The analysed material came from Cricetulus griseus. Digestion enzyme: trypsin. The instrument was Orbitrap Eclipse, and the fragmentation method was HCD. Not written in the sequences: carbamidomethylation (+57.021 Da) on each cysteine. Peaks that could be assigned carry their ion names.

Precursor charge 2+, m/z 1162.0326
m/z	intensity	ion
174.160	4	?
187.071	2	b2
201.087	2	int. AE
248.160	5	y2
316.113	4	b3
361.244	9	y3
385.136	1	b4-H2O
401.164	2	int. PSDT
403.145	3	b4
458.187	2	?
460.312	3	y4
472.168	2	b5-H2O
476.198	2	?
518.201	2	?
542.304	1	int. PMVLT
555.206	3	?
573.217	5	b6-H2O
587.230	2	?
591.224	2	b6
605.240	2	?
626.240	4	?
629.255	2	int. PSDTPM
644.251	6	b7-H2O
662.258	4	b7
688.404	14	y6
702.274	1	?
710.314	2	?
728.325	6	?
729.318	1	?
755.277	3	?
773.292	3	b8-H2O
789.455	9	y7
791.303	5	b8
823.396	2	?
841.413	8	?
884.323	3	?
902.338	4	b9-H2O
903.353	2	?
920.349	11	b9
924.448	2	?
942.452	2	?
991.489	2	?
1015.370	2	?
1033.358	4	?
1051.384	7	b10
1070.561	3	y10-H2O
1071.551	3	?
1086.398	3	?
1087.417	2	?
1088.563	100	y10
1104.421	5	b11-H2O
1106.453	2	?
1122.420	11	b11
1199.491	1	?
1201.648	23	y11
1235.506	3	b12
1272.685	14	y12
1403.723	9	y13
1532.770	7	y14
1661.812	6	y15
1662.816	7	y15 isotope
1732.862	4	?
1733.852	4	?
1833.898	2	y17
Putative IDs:
1. DAESSTAEEMALPSDTPMVLTK - 99%
Modifications: none
Chemical formula: C96H159N23O39S2
Intensity explained: 79%
Bond coverage: 16 of 21
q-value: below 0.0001
Residues whose order the peaks leave open: D1-A2, P13-D15, P17-M18, T21-K22